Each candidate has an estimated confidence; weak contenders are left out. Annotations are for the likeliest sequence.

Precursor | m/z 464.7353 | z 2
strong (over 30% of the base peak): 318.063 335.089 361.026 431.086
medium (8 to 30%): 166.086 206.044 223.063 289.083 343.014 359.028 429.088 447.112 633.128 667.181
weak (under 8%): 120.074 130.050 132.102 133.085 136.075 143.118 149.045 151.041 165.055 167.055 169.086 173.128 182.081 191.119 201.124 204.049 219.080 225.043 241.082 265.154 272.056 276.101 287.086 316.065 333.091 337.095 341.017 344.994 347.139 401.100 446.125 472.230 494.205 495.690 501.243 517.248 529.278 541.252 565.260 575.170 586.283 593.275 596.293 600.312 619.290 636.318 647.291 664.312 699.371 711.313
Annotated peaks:
  166.09 y1 +F
  265.15 y2 +V
  219.08 b2 +M[Oxidation]A
  276.10 b3 +G
  347.14 b4 +A
  494.21 b5 +F
  593.28 b6 +V
  664.31 b7 +A
  529.28 b6-CH4SO
  600.31 b7-CH4SO
  636.32 a7
Best hit: M[Oxidation]AGAFVAVF
Probability correct: 90%
Calculated mass: 927.4524 Da
Precursor error: +3.9 ppm
Bond coverage: 7 of 8
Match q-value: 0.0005
Protein match: High affinity copper uptake protein 1 (SLC31A1, O15431)
Position in protein: 69-77
Residues whose order the peaks leave open: M1-A2

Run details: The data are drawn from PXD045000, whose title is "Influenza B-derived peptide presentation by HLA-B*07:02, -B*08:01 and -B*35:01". Source species: Homo sapiens. Sample details: strain: C1R.B*35:01; material: B-lymphoblastoid cells; genotype: transfected with HLA-B*35:01; treatment: uninfected; extract: HLA class I peptides immunopurified with W6/32 antibody; fraction: pool 7. No protease was used to prepare these peptides. Acquisition instrument: Q Exactive.